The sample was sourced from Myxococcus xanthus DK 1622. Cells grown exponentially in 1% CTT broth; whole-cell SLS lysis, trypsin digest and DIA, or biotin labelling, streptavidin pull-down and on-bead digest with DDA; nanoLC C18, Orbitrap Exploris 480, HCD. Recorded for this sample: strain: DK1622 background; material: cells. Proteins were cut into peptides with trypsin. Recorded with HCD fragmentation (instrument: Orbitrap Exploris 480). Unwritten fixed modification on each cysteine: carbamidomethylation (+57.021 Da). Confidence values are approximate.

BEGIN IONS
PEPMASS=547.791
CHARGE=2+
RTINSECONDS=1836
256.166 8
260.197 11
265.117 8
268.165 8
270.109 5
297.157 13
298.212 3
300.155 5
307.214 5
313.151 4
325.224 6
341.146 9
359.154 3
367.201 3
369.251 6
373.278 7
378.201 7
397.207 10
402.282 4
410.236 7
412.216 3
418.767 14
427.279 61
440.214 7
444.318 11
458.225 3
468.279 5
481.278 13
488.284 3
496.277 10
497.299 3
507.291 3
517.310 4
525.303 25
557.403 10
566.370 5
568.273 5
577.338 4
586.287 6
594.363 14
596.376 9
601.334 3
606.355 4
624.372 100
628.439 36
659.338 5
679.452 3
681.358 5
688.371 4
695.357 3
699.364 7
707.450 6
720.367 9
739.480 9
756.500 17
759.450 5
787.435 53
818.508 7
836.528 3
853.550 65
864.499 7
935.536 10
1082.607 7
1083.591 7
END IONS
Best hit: ESAAVQIYTL (80%)
Precursor neutral mass: 1093.567 Da
Identified fragments:
b4-H2O	341.146
b5-H2O	440.214
y3-H2O	378.201
b7	699.364
b6	586.287
b6-H2O	568.273
b7-H2O	681.358
b3-H2O	270.109
b4	359.154
b5	458.225